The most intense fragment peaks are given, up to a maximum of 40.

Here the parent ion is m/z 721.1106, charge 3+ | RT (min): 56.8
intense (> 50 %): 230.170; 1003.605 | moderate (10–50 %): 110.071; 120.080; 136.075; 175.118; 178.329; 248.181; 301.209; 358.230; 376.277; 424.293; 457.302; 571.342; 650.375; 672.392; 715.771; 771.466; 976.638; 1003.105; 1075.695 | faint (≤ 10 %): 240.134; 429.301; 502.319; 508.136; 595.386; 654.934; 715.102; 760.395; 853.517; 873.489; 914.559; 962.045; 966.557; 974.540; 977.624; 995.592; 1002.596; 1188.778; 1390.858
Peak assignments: 376.277 = y1, 424.293 = y3++, 976.638 = y4, 1075.695 = y5, 1188.778 = y6, 1390.858 = y8, 301.209 = b1, 358.230 = b2, 457.302 = b3, 571.342 = b4, 672.392 = b5, 771.466 = b6, 429.301 = a3, 715.102 = precursor-H2O+++, 230.170 = intact tag
Possible identities: {"[+229.1629]-AGVNTVTTLVENK[+229.1629]K[+229.1629]": "secure"}
PTMs: a TMT 6/10/11-plex tag on the N-terminus, a TMT 6/10/11-plex tag on K13 and a TMT 6/10/11-plex tag on K14
Calculated monoisotopic mass: 2160.3087 Da
Precursor error: +0.6 ppm
Matched intensity: 45%
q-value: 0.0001
Protein's organism: Homo sapiens
Residues whose order the peaks leave open: N12-K13

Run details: Taxon: Homo sapiens. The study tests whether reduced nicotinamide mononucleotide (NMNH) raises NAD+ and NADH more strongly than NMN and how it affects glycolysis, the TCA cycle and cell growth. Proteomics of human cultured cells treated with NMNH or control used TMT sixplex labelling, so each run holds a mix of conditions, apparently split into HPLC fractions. Conditions of this sample: material: cultured cells. The protein sample was treated with trypsin for digestion. Run on Orbitrap Fusion Lumos, fragmented with HCD.